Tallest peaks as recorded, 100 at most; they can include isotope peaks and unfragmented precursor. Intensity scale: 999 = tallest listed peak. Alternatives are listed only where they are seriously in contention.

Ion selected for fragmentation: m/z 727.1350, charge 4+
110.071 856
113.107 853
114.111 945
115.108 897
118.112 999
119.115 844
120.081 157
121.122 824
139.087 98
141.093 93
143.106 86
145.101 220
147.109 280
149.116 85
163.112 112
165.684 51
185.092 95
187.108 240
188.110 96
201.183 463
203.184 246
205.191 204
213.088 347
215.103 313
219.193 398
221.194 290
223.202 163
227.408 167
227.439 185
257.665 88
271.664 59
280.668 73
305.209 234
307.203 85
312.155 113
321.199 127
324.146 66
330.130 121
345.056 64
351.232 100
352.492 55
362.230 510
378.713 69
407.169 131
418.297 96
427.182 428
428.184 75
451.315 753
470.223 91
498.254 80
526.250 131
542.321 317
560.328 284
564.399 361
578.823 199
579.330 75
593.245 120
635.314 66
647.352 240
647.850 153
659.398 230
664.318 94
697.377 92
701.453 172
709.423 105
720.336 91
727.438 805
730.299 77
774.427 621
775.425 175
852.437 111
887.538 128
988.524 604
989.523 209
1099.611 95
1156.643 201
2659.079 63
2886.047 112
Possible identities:
#1 (itraq8)-GPTVDVDVPDVDVHGPDWHLK(itraq8) - 0.99
Mods: an iTRAQ 8-plex tag on the N-terminus and an iTRAQ 8-plex tag on K21 | Monoisotopic mass: 2904.5231 Da | Precursor mass error: -4.2 ppm | Share of listed intensity explained: 70% | Bond coverage: 12 of 20 | Measured neutral mass: 2904.511 Da | Residues whose order the peaks leave open: P2-T3, V6-D7, V8-V13, P16-D17
Labelled peaks:
451.315 → y1
564.399 → y2
701.453 → y3
351.232 → y3 2+
887.538 → y4
1099.611 → y6
1156.643 → y7
578.823 → y7 2+
647.352 → y8 2+
362.230 → b1
560.328 → b3
659.398 → b4
774.427 → b5
988.524 → b7
852.437 → y12-H2O 2+
542.321 → b3-H2O
185.092 → int PD-CO
187.108 → int VD-CO
213.088 → int PD
215.103 → int VD
312.155 → int DVP
324.146 → int WH
330.130 → int DVD
427.182 → int DVPD
526.250 → int PDVDV
110.071 → imm(H)
305.209 → tag ion
113.107 → reporter ion
114.111 → reporter ion
115.108 → reporter ion
118.112 → reporter ion
119.115 → reporter ion
121.122 → reporter ion
428.184 → int DVPD M+1
579.330 → y7 2+ M+1
647.850 → y8 2+ M+1
775.425 → b5 M+1
989.523 → b7 M+1

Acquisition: The sample was taken from Capra hircus. The sample: strain: Anhui white goat; material: ovary; itraq mix: prepubertal and pubertal ovaries. Cleaved with trypsin. Instrument for these spectra: Q Exactive HF.